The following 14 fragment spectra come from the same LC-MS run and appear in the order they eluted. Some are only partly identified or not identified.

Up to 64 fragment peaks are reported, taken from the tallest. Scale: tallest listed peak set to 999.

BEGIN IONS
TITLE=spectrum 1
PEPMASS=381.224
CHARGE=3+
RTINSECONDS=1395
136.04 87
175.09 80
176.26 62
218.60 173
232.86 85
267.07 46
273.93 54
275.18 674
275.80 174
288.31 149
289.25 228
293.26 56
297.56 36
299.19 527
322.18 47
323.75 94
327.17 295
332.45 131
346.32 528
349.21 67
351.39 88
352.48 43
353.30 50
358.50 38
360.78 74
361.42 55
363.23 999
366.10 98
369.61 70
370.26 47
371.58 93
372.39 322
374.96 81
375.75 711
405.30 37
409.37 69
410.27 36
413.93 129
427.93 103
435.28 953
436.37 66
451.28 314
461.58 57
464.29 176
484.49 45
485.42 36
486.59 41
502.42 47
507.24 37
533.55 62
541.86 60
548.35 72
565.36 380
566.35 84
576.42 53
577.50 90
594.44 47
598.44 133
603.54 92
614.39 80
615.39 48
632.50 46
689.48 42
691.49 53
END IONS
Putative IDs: {"RH(+57.02)LLNYLR": "very low, 35%", "(+57.02)-RHLLNYLR": "very low, 35%"}
Peaks accounted for (first sequence): Y immonium = 136.04, y1 = 175.09, b3++ = 232.86, y2 = 288.31, b4++ = 289.25, b5++ = 346.32, b2 = 351.39, b6++ = 427.93, y3 = 451.28, b3 = 464.29, y4 = 565.36, y4 M+1 = 566.35, b4 = 577.50, b5 = 691.49

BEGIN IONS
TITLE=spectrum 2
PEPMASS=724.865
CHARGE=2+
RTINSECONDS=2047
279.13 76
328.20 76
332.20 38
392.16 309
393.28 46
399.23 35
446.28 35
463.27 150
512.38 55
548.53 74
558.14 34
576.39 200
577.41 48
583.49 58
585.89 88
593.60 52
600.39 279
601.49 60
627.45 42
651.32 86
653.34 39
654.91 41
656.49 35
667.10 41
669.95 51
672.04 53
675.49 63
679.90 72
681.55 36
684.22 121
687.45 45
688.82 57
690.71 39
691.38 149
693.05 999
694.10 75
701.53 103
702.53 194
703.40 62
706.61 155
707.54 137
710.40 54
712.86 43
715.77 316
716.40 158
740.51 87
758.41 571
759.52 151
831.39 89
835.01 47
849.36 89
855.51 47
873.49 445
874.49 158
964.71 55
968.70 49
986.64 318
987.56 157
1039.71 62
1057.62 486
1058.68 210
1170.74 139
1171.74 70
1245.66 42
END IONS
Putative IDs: not identified

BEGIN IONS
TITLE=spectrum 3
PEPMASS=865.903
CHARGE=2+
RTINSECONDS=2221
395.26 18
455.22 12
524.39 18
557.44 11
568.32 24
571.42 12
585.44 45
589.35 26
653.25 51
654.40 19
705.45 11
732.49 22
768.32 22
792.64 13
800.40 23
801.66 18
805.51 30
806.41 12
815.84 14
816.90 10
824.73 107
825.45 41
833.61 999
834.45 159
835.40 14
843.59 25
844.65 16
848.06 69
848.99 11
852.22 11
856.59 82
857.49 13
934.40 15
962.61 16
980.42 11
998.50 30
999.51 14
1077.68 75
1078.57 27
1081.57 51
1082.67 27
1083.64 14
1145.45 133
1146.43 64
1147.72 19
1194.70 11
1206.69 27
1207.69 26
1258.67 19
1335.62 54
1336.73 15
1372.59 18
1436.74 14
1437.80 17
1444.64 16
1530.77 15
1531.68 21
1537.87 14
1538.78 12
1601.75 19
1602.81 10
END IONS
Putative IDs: {"KASANIFETDEETM(+15.99)K at M+1": "high, 99%"}
Monoisotopic mass: 1728.7876 Da
Backbone bonds with an ion: 6 of 14
Species: Staphylococcus aureus
Peaks accounted for: b6-NH3 = 568.32, b6 = 585.44, y5 = 653.25, y5 M+1 = 654.40, b7 = 732.49, y6 = 768.32, a8 = 833.61, b8-H2O = 843.59, b8-H2O M+1 = 844.65, prec-H2O++ = 856.59, y8 = 998.50, y8 M+1 = 999.51, b10 = 1077.68, b10 M+1 = 1078.57, y9 = 1145.45, y9 M+1 = 1146.43, b11 = 1206.69, b11 M+1 = 1207.69, b12 = 1335.62, b12 M+1 = 1336.73

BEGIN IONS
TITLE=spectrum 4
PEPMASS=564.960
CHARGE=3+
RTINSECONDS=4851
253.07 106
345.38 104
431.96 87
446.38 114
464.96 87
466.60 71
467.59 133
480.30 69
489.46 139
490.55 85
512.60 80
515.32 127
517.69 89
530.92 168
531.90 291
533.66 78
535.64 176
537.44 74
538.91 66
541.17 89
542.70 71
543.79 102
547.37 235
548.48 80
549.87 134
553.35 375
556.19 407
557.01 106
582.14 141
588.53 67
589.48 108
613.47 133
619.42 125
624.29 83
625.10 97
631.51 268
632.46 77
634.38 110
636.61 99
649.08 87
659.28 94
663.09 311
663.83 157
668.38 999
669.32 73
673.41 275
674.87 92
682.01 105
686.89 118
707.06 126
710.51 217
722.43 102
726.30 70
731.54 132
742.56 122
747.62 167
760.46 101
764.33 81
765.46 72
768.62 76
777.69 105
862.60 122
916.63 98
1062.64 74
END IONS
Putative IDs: {"(+57.02)-KWYVIDAEGQTLGR": "very low, 30%", "K(+57.02)WYVIDAEGQTLGR": "very low, 30%"}
Peaks accounted for (first sequence): y3 = 345.38, b6++ = 431.96, y4 = 446.38, b7++ = 467.59, b8++ = 531.90, y6-H2O = 613.47, y6 = 631.51, y6 M+1 = 632.46, b4 = 634.38, b11++ = 674.87, b12++ = 731.54, b5 = 747.62, y7 = 760.46, b6 = 862.60, b8 = 1062.64

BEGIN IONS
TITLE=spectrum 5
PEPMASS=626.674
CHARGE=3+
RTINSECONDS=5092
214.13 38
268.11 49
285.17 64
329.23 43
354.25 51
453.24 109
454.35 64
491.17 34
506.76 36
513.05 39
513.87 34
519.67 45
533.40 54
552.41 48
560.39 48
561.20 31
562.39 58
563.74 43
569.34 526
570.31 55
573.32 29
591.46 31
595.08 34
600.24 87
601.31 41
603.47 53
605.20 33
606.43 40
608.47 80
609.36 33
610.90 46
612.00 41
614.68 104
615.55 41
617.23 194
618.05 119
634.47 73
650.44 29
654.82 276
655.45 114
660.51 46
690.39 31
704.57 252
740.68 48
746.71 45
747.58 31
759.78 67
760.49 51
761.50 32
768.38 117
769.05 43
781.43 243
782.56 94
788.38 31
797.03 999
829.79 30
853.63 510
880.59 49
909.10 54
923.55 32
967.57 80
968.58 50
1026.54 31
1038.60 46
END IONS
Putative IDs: {"ATIGQVGNLQHELVN(+0.98)VGK": "fairly high, 85%", "ATIGQVGNLQ(+0.98)HELVNVGK": "very low, 10%"}
Monoisotopic mass: 1877.0007 Da
Backbone bonds with an ion: 6 of 17
Species: Staphylococcus aureus
Peaks accounted for (first sequence): b5-H2O = 453.24, y10++ = 569.34, y12++ = 654.82, y13++ = 704.57, y14++ = 768.38, y15++ = 797.03, y16++ = 853.63

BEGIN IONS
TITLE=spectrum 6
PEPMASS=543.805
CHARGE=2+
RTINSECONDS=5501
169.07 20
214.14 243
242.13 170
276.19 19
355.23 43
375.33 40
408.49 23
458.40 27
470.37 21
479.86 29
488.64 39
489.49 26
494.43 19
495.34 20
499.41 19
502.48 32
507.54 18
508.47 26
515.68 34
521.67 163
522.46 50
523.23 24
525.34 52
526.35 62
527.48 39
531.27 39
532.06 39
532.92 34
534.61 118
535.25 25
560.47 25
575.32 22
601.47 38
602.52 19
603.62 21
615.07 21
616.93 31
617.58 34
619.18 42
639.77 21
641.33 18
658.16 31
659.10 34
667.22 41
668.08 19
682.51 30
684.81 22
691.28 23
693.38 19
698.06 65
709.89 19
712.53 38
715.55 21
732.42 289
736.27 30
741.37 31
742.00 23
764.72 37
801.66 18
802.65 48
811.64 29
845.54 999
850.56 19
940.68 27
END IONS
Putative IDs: {"(+57.02)-ALIDELVEK": "medium, 65%"}
Peaks accounted for: a2 = 214.14, b2 = 242.13, y2 = 276.19, b3 = 355.23, y3 = 375.33, prec-H2O++ = 534.61, b6 = 712.53, y6 = 732.42, b7 = 811.64, y7 = 845.54

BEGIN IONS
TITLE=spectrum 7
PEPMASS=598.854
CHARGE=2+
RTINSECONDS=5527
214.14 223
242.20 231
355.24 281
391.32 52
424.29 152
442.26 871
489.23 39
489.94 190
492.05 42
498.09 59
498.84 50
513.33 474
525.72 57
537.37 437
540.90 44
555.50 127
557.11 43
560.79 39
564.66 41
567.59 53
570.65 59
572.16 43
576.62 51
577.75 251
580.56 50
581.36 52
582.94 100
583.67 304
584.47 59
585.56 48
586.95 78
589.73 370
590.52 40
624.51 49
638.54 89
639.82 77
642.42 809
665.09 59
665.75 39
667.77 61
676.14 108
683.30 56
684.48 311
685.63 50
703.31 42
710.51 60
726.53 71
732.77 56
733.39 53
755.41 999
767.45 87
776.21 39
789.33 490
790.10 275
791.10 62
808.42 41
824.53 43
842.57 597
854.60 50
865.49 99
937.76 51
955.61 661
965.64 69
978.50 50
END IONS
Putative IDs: {"(+57.02)-AILSLEAPIGR": "medium, 70%"}
Peaks accounted for: a2 or y2-H2O = 214.14, b2 = 242.20, b3 = 355.24, b4-H2O or y4-H2O = 424.29, b4 or y4 = 442.26, y5 = 513.33, b5-H2O = 537.37, b5 = 555.50, prec-H2O++ = 589.73, y6 = 642.42, b6 = 684.48, b6 M+1 = 685.63, y7 or b7 = 755.41, y8 = 842.57, y9 = 955.61, b9 = 965.64

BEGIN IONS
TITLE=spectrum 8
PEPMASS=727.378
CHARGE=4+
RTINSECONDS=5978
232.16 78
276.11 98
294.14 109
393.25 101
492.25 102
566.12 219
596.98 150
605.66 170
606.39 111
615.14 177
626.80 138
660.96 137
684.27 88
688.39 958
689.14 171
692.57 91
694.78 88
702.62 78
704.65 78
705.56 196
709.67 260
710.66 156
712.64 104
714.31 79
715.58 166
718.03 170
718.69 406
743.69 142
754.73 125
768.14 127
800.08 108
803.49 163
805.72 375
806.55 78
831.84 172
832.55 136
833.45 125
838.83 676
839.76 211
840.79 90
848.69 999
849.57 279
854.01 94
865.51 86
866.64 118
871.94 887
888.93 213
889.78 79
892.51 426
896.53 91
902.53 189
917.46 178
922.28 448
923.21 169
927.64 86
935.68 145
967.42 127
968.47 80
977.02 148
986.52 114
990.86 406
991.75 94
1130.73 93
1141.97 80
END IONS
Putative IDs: {"GVHVVIDQSKFPLGQAVYFDTEKDGR at M+1": "high, 98%"}
Monoisotopic mass: 2904.4770 Da
Backbone bonds with an ion: 12 of 25
Species: Staphylococcus aureus
Peaks accounted for: y2 = 232.16, b4 = 393.25, y9++ or y15+++ = 566.12, b6 = 605.66, y6 = 705.56, y13++ = 743.69, y14++ = 800.08, y7-NH3 or b15++ = 803.49, y21+++ = 805.72, y22+++ or b16++ = 838.83, b8 or y15++ = 848.69, y23+++ = 871.94, b17++ = 888.93, b24+++ = 892.51, y24+++ or b9-H2O = 917.46, y16++ = 922.28, b9 = 935.68, y8 = 967.42, y8 M+1 = 968.47, y9 = 1130.73

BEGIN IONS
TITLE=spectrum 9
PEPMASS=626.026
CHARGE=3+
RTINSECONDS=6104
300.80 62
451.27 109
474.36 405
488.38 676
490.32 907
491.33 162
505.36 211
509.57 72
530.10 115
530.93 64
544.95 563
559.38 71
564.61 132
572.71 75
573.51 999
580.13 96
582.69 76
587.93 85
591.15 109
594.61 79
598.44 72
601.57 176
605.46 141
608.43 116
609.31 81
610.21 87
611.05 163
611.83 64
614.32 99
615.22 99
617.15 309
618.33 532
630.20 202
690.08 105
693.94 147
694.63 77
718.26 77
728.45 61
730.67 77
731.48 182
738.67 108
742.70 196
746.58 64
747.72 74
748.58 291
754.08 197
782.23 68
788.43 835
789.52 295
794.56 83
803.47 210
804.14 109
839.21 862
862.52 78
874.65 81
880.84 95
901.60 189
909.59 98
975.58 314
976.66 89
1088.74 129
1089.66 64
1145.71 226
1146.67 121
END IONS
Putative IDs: {"(+57.02)-AAAVQIHNLLGIQPFAR": "medium, 70%"}
Peaks accounted for: y8++ = 451.27, b9++ = 488.38, y4 = 490.32, y4 M+1 = 491.33, b10++ = 544.95, b11++ = 573.51, y5 = 618.33, b12++ = 630.20, y12++ = 690.08, b13++ = 693.94, y6 = 731.48, b14++ = 742.70, b7 = 748.58, y13++ = 754.08, y7 = 788.43, y7 M+1 = 789.52, y14++ = 803.47, y15++ = 839.21, b8 = 862.52, y16++ = 874.65, y8 = 901.60, b9 = 975.58, b9 M+1 = 976.66, b10 = 1088.74, b10 M+1 = 1089.66, b11 = 1145.71, b11 M+1 = 1146.67

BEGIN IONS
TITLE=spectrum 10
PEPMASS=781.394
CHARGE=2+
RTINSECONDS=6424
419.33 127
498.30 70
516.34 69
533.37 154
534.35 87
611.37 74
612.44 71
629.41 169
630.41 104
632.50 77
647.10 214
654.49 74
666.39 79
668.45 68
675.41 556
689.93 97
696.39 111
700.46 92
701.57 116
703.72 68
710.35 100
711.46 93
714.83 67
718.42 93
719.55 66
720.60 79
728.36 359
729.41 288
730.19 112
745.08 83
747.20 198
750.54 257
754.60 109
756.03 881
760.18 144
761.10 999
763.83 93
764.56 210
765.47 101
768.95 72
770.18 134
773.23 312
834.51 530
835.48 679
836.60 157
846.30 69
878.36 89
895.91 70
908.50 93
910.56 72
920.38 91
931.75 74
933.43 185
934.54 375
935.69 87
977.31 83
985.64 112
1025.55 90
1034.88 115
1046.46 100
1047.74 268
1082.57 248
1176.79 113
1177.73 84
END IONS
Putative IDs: {"SGEIELVN(+0.98)SVNPFR": "fairly high, 90%", "SGEIELVNSVN(+0.98)PFR": "very low, 5%"}
Monoisotopic mass: 1560.7784 Da
Backbone bonds with an ion: 5 of 13
Species: Staphylococcus aureus
Peaks accounted for (first sequence): y3 = 419.33, b5-H2O = 498.30, y4 = 533.37, b6-H2O = 611.37, b6 = 629.41, y5 = 632.50, a7 or y12-H2O++ = 700.46, b7 = 728.36, y7 = 834.51, y8 = 933.43

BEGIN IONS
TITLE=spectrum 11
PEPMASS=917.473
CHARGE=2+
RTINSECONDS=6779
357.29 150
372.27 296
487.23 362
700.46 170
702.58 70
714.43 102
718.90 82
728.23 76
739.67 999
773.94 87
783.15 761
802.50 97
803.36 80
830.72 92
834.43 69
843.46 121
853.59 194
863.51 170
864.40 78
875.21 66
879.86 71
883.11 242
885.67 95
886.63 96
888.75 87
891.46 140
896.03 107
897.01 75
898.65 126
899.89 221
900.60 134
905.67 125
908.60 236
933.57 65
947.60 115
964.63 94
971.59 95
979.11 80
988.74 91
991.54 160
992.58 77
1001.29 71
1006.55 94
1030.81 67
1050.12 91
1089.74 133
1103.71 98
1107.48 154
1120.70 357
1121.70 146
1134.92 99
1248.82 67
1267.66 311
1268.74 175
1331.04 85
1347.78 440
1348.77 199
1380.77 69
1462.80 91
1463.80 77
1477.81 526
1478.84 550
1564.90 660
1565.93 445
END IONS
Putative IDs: {"(+57.02)-VLSPLFEQYNVDPQK": "medium, 65%"}
Peaks accounted for: b3 = 357.29, y3 = 372.27, y4 = 487.23, y6 = 700.46, b6 = 714.43, y12++ = 739.67, y13-H2O++ = 773.94, y13++ = 783.15, b7 = 843.46, y7 = 863.51, y7 M+1 = 864.40, prec-H2O++ = 908.60, b8 = 971.59, y8 = 991.54, y8 M+1 = 992.58, y9 = 1120.70, y9 M+1 = 1121.70, b10 = 1248.82, y10 = 1267.66, y10 M+1 = 1268.74, b11 = 1347.78, b11 M+1 = 1348.77, y11 = 1380.77, b12 = 1462.80, b12 M+1 = 1463.80, y12 = 1477.81, y12 M+1 = 1478.84, y13 = 1564.90, y13 M+1 = 1565.93

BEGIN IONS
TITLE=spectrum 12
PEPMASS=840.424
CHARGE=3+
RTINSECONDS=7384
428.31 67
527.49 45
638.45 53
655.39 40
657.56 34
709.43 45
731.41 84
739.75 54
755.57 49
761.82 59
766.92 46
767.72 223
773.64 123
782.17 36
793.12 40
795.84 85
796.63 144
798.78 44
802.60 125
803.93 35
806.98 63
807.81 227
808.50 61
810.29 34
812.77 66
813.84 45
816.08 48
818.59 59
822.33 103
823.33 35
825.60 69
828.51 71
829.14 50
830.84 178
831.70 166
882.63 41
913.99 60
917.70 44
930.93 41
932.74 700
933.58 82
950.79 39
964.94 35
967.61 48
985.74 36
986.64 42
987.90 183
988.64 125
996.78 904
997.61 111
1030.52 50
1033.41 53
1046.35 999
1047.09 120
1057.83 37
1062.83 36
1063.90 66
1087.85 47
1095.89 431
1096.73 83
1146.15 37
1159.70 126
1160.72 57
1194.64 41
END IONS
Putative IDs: {"ISQVVQWSNVAM(+15.99)EIADKWQNR at M+1": "fairly high, 85%"}
Monoisotopic mass: 2517.2434 Da
Backbone bonds with an ion: 9 of 20
Species: Staphylococcus aureus
Peaks accounted for: b4 = 428.31, b5 = 527.49, b6 = 655.39, y5 = 731.41, y19+++ = 773.64, y13++ = 795.84, y20+++ = 802.60, y14-H2O++ or y14-NH3++ = 830.84, y15++ = 932.74, y16++ = 996.78, y8 = 1030.52, y17++ = 1046.35, y18++ = 1095.89, y9 or y19++ = 1159.70

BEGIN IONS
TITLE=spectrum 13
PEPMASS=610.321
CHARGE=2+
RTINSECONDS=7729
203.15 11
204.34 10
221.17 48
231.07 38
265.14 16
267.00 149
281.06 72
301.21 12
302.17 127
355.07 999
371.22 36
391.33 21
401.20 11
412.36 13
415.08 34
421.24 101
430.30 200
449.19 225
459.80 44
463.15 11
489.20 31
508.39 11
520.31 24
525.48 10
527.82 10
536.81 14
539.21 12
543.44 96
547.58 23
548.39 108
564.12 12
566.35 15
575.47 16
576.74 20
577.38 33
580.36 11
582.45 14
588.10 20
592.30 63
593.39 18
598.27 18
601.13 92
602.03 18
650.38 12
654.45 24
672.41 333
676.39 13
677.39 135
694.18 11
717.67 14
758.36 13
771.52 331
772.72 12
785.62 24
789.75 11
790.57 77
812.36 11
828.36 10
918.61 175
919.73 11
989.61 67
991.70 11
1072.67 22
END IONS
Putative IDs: no confident match

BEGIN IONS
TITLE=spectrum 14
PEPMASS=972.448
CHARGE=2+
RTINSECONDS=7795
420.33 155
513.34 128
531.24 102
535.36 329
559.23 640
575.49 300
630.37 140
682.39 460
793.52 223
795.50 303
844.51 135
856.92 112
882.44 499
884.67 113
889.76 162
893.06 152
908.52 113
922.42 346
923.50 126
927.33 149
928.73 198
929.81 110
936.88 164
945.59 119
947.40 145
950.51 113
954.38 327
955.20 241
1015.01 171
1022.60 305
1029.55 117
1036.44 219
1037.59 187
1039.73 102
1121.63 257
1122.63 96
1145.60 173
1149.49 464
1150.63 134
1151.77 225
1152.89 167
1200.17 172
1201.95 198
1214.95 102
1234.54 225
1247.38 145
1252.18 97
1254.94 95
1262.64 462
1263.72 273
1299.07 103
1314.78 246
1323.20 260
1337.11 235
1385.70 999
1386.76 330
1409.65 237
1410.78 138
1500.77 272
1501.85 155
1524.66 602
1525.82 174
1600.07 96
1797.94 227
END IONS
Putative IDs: {"M(+15.99)NT(-18.01)VDAYENLLFDC(+57.02)LK": "fairly high, 85%"}
Monoisotopic mass: 1942.8805 Da
Backbone bonds with an ion: 11 of 15
Species: Staphylococcus aureus
Peaks accounted for: y3 = 420.33, a5 = 531.24, y4 = 535.36, b5 = 559.23, b6 = 630.37, y5 = 682.39, b7 = 793.52, y6 = 795.50, y7 = 908.52, b8 = 922.42, b8 M+1 = 923.50, y8 = 1022.60, b9 = 1036.44, b10 = 1149.49, b10 M+1 = 1150.63, y9 = 1151.77, y9 M+1 = 1152.89, b11 = 1262.64, b11 M+1 = 1263.72, y10 = 1314.78, y11 = 1385.70, y11 M+1 = 1386.76, b12 = 1409.65, b12 M+1 = 1410.78, y12 = 1500.77, y12 M+1 = 1501.85, b13 = 1524.66, b13 M+1 = 1525.82, b15 = 1797.94

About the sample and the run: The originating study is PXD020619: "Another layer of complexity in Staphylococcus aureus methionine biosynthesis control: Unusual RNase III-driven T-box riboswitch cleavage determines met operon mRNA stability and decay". Sample species: Staphylococcus aureus subsp. aureus str. Newman. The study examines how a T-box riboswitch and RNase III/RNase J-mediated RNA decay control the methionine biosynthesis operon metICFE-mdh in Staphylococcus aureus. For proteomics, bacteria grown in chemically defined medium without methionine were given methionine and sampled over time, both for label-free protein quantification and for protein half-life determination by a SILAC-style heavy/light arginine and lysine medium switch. Digest: trypsin. MS/MS fragmentation: CID. MS2 resolution: low (0.5 m/z tolerance).